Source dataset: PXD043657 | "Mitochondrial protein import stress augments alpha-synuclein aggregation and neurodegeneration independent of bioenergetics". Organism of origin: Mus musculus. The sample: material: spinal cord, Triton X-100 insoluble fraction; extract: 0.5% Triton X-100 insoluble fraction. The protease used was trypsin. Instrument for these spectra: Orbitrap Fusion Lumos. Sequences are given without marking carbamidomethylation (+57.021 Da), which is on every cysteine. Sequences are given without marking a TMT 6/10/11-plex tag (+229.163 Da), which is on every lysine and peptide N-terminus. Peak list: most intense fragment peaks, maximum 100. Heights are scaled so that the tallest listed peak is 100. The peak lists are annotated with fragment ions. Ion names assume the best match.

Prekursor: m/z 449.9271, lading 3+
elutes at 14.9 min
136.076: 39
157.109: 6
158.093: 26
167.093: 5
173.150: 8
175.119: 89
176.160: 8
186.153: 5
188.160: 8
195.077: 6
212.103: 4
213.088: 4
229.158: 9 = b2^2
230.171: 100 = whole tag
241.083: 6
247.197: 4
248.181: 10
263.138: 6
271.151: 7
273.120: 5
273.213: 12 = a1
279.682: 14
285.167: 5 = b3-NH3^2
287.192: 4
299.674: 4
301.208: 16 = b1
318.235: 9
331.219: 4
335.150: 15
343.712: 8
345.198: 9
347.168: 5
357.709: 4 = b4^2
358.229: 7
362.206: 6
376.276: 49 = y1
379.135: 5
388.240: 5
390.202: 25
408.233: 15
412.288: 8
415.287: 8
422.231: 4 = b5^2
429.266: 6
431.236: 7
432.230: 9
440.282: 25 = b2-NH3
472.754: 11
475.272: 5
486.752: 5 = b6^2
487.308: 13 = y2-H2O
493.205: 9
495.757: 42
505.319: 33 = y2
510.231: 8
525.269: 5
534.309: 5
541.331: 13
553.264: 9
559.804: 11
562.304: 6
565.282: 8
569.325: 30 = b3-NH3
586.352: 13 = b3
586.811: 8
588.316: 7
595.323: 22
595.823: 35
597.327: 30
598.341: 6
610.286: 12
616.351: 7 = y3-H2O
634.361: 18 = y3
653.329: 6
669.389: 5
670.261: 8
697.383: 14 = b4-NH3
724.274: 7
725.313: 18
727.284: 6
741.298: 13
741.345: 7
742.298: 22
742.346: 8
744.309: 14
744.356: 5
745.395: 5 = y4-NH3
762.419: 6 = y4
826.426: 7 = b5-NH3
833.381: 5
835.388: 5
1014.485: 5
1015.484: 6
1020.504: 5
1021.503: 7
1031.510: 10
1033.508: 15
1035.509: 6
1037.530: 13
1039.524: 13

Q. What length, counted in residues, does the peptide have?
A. The peptide has 7 residues.

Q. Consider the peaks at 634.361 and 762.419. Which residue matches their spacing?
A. They sit 128.058 apart, and that matches glutamine (Q) (residue mass 128.059).

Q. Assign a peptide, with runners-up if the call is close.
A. {"AREQEEK": "very high, 99%"}

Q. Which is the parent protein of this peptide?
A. Tripartite motif-containing protein 54 (Trim54, Q9ERP3), residues 236 to 242 (not unique: other genes encoding it, 1).

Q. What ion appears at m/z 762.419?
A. m/z 762.419 is y4: the last 4 residues (QEEK), charge 1+.